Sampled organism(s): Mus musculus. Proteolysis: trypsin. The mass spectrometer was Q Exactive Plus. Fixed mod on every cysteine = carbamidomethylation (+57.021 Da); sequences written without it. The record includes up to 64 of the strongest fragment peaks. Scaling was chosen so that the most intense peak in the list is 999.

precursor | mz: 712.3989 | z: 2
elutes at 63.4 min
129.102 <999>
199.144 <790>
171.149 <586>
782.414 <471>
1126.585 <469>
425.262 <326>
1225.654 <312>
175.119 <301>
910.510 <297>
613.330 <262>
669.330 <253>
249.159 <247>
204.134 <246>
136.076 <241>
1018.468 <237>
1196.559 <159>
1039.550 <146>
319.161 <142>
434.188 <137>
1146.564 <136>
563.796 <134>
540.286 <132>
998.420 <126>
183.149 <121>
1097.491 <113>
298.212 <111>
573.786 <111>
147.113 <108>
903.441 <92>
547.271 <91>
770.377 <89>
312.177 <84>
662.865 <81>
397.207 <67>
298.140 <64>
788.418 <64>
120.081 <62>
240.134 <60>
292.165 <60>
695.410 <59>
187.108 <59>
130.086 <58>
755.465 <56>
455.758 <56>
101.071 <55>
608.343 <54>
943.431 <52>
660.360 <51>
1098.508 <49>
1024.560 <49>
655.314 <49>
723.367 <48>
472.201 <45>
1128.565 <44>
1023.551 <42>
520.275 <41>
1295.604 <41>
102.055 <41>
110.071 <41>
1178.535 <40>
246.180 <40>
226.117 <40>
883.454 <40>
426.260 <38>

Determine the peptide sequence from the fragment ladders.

The precursor at m/z 712.3989, charge 2+, has a neutral mass of 1422.783 Da.

y series, C-terminal end first, starting from the mass of water plus a proton (19.018):
y1 175.119: +156.101 = R
y2 312.177: +137.058 = H
y3 425.262: +113.085 = L/I
y4 540.286: +115.024 = D
y5 669.330: +129.044 = E
y6 782.414: +113.084 = L/I
y7 910.510: +128.096 = K
y8 1039.550: +129.040 = E
y9 1126.585: +87.035 = S
y10 1225.654: +99.069 = V
From the last y ion to the intact peptide (MH+): 198.14 = tentatively V + V

From a start of one proton (1.007), the b ions read from the N-terminal end:
b2 199.144: +198.137 = tentatively V + V
b3 298.212: +99.068 = V
b? 755.465: +457.253 = an unassigned stretch

That gives <gap 198.137>VSEKLEDLHR; these steps do not settle the rest. L is written for L/I.

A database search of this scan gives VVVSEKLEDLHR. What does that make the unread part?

198.137 Da is VV, whose residues add up to 198.137.
Calculated mass 1422.783 Da; observed 1422.783 Da.

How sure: 0.99
Identified fragments: {"102.055": "imm(E)", "110.071": "imm(H)", "171.149": "a2", "175.119": "y1", "187.108": "int(VS)", "199.144": "b2", "298.212": "b3", "312.177": "y2", "425.262": "y3", "455.758": "y7 2+", "520.275": "y8 2+", "540.286": "y4", "563.796": "y9 2+", "613.330": "y10 2+", "662.865": "y11 2+", "669.330": "y5", "755.465": "b7", "782.414": "y6", "910.510": "y7", "1039.550": "y8", "1126.585": "y9", "1225.654": "y10"}